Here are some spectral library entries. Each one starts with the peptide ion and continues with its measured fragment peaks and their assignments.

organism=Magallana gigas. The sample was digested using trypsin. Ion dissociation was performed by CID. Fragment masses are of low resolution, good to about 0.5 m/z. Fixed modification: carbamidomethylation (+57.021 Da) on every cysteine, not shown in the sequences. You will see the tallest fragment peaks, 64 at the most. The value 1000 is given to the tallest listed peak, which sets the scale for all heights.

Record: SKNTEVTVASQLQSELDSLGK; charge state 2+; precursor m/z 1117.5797
404.4 / 132 "y4" | 560.5 / 110 "b5" | 632.5 / 108 "y6" | 641.5 / 110 "b6-H2O" | 659.5 / 159 "b6" | 761.4 / 135 "y7" | 776.5 / 207 | 841.6 / 189 "b8-H2O"
842.6 / 170 | 848.6 / 343 "y8" | 849.5 / 141 "y8 isotope" | 859.5 / 483 "b8" | 860.6 / 123 "b8 isotope" | 875.4 / 107 | 913.5 / 126 "b9-NH3" | 930.6 / 329 "b9"
931.6 / 169 "b9 isotope" | 959.6 / 180 "y9-NH3 or b18^2+" | 976.7 / 185 "y9" | 998.0 / 125 | 1018.5 / 135 | 1045.1 / 155 | 1065.9 / 119 | 1076.8 / 288
1077.7 / 274 | 1082.9 / 159 | 1085.7 / 340 | 1086.6 / 149 | 1087.5 / 145 | 1089.7 / 395 "y10" | 1090.6 / 262 "y10 isotope" | 1091.6 / 141
1099.8 / 311 | 1100.7 / 336 | 1101.7 / 111 | 1103.0 / 135 | 1104.5 / 238 | 1105.6 / 130 | 1108.4 / 150 | 1190.7 / 146
1216.7 / 120 | 1217.7 / 127 "y11" | 1258.8 / 191 "b12" | 1259.8 / 184 "b12 isotope" | 1288.7 / 121 | 1289.7 / 110 | 1304.7 / 833 "y12" | 1305.7 / 371 "y12 isotope"
1306.8 / 207 | 1375.7 / 1000 "y13" | 1376.8 / 858 "y13 isotope" | 1377.7 / 343 | 1386.8 / 183 "b13" | 1387.8 / 183 "b13 isotope" | 1474.8 / 308 "y14" | 1475.9 / 165 "y14 isotope"
1575.9 / 487 "y15" | 1576.9 / 487 "y15 isotope" | 1577.9 / 269 | 1603.8 / 141 | 1675.0 / 129 "y16" | 1676.1 / 189 | 1831.0 / 231 "b17" | 1832.0 / 165 "b17 isotope"
Estimated confidence: almost certain

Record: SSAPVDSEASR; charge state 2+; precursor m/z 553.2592
228.1 / 91 "b3-H2O" | 246.2 / 37 "b3" | 312.3 / 19 | 315.3 / 18 | 333.3 / 21 "y3" | 341.3 / 28 | 357.8 / 21 | 414.5 / 22
422.0 / 38 | 430.8 / 1000 "y8^2+" | 440.3 / 35 | 442.3 / 28 "b5" | 462.4 / 23 | 466.2 / 420 "y9^2+" | 466.9 / 89 | 485.3 / 24
486.4 / 17 | 489.3 / 17 | 499.4 / 17 | 503.3 / 50 | 504.3 / 36 | 509.4 / 22 | 517.3 / 34 | 518.3 / 30
519.6 / 17 | 520.5 / 28 | 521.6 / 31 | 526.1 / 24 | 526.9 / 32 | 527.9 / 17 | 530.0 / 20 | 531.1 / 24
532.5 / 24 | 533.3 / 25 | 534.4 / 64 | 535.4 / 185 | 536.3 / 38 | 537.5 / 21 | 539.0 / 24 | 540.2 / 29
541.1 / 45 | 541.8 / 34 | 543.6 / 404 | 544.3 / 464 "p-H2O^2+" | 567.3 / 28 | 569.3 / 27 | 601.3 / 55 | 602.3 / 31
648.3 / 82 | 649.3 / 25 | 664.3 / 88 "y6" | 665.2 / 23 "y6 isotope" | 672.3 / 17 | 714.4 / 17 | 730.4 / 21 | 763.3 / 35 "y7"
773.2 / 30 "b8" | 774.4 / 17 "b8 isotope" | 790.4 / 54 | 791.4 / 22 | 860.4 / 474 "y8" | 861.4 / 89 "y8 isotope" | 931.4 / 52 | 932.4 / 24
Estimated confidence: almost certain

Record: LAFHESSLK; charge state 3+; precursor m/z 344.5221
129.1 / 23 | 147.2 / 17 | 157.1 / 81 "a2" | 173.1 / 17 | 175.2 / 19 | 185.1 / 96 "b2" | 187.1 / 22 | 191.1 / 19
199.2 / 28 | 201.1 / 29 | 215.2 / 40 | 219.0 / 25 | 227.2 / 25 | 235.2 / 42 | 243.4 / 18 | 246.2 / 23
251.2 / 20 | 263.2 / 27 | 264.2 / 19 | 274.5 / 16 | 282.3 / 17 | 285.4 / 20 | 301.8 / 49 | 310.6 / 37
316.3 / 25 | 317.4 / 15 | 321.4 / 16 | 326.2 / 45 | 327.6 / 105 | 328.3 / 39 | 329.4 / 23 | 331.5 / 15
332.5 / 34 | 335.0 / 170 | 335.8 / 77 | 338.3 / 111 | 350.9 / 34 | 352.4 / 16 | 373.3 / 29 | 374.3 / 19
376.6 / 16 | 402.4 / 102 | 403.6 / 37 | 411.3 / 15 | 415.5 / 46 | 423.3 / 43 | 424.4 / 1000 "y7^2+" | 425.3 / 28
446.2 / 19 | 450.9 / 37 | 451.9 / 166 | 452.8 / 33 | 459.9 / 848 "y8^2+" | 461.0 / 24 | 462.3 / 19 | 469.2 / 43 "b4"
480.3 / 182 | 481.3 / 21 | 486.3 / 44 | 487.3 / 27 | 488.3 / 16 | 508.3 / 17 | 563.3 / 21 "y5" | 573.3 / 23
Estimated confidence: almost certain

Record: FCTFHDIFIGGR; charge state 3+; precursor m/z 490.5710
165.2 / 60 | 201.3 / 58 | 245.2 / 46 | 269.1 / 76 | 275.3 / 47 "y5^2+" | 289.2 / 338 "y3" | 290.2 / 45 | 291.2 / 51
308.2 / 116 "b2" | 402.2 / 385 "y4" | 403.2 / 81 "y4 isotope" | 404.8 / 174 "b6^2+" | 406.7 / 85 | 407.3 / 51 | 416.1 / 62 | 447.3 / 351
448.4 / 40 | 452.1 / 49 | 454.4 / 468 | 457.7 / 73 "y8^2+" | 458.4 / 53 | 461.3 / 200 "b7^2+" | 462.2 / 61 | 463.4 / 43
472.4 / 88 | 473.2 / 109 | 474.2 / 73 | 475.5 / 37 | 478.7 / 82 | 480.0 / 50 | 481.0 / 158 | 481.7 / 127
520.8 / 224 | 521.8 / 38 | 525.5 / 40 | 526.2 / 50 | 531.5 / 103 "y9^2+" | 534.8 / 171 "b8^2+" | 537.1 / 51 | 549.3 / 405 "y5"
550.3 / 109 "y5 isotope" | 561.1 / 37 | 561.7 / 41 | 577.5 / 201 | 581.9 / 1000 "y10^2+" | 582.9 / 86 | 586.9 / 50 | 591.5 / 83 "b9^2+"
607.4 / 41 | 620.4 / 138 | 626.8 / 50 | 656.3 / 57 | 662.1 / 344 "y11^2+" | 662.8 / 58 | 712.8 / 119 | 734.4 / 146
735.5 / 79 | 762.4 / 73 | 777.4 / 67 "y7" | 808.4 / 66 "b6" | 921.3 / 123 "b7" | 922.4 / 45 "b7 isotope" | 1068.3 / 72 "b8" | 1069.4 / 45 "b8 isotope"
Estimated confidence: almost certain